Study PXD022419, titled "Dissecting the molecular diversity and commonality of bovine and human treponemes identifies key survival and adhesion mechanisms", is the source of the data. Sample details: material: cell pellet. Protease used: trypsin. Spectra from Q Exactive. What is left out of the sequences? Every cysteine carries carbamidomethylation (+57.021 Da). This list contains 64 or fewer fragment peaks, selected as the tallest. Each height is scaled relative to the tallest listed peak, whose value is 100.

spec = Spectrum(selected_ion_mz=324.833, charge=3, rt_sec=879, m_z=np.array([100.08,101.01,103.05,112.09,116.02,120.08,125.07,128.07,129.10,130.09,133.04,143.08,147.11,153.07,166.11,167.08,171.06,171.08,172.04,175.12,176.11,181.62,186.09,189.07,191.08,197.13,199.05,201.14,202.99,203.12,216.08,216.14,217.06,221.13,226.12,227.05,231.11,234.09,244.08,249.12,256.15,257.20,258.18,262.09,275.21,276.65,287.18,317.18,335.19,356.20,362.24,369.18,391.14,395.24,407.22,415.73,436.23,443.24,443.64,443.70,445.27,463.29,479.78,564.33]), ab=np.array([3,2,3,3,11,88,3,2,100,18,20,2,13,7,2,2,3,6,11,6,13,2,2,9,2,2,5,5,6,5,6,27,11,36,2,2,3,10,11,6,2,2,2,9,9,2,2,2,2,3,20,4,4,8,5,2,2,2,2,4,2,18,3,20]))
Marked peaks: 120.08 (immonium F); 129.10 (y1-H2O); 130.09 (y1-NH3); 133.04 (a1); 147.11 (y1); 181.62 (y3^2+); 216.14 (internal-SK); 221.13 (internal-TF-CO); 231.11 (internal-TF-H2O); 234.09 (a2); 244.08 (b2-H2O); 249.12 (internal-TF); 257.20 (y2-H2O); 258.18 (y2-NH3); 262.09 (b2); 275.21 (y2); 317.18 (internal-TSK); 356.20 (y6^2+); 362.24 (y3); 391.14 (b3-H2O); 445.27 (y4-H2O); 463.29 (y4); 564.33 (y5)
Best candidate: CTFTTSKK
Confidence: 99%
Share of listed intensity explained: 71% | Backbone bonds with an ion: 6 of 7 | Order taken from the database: C1-T2